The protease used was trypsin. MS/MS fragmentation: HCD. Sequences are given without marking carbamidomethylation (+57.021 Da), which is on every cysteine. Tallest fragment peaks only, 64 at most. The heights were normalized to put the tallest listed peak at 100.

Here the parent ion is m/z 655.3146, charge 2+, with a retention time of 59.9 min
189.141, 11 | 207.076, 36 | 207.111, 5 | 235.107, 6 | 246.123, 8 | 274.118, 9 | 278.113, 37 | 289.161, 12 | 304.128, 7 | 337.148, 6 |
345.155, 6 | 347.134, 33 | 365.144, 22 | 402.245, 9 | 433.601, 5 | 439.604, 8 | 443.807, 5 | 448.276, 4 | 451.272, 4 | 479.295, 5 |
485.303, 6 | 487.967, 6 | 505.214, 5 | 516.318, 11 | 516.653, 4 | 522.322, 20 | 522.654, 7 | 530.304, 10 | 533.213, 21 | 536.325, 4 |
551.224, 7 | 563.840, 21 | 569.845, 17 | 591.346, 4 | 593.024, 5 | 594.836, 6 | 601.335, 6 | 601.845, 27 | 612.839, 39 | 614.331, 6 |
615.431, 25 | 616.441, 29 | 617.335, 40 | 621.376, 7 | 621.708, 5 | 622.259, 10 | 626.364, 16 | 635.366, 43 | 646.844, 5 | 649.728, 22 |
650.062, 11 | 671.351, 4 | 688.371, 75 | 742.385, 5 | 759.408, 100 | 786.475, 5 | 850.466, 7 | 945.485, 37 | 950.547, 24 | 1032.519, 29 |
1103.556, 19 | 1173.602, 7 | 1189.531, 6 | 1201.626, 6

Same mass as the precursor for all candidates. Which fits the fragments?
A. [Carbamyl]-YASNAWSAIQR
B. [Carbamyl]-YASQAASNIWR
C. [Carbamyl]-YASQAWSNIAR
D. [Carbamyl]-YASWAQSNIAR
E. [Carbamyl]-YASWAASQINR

E

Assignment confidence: 99%
Explained peaks: 207.08 b1+, 246.12 internal SW-CO, 274.12 internal SW, 278.11 b2+, 289.16 y2+, 337.15 a3+, 345.16 internal ASW, 347.13 b3-H2O+, 365.14 b3+, 402.25 y3+, 530.30 y4+, 533.21 b4-H2O+, 551.22 b4+, 617.34 y5+, 622.26 b5+, 671.35 y6-NH3+, 688.37 y6+, 742.39 y7-NH3+, 759.41 y7+, 945.49 y8+, 1032.52 y9+, 1103.56 y10+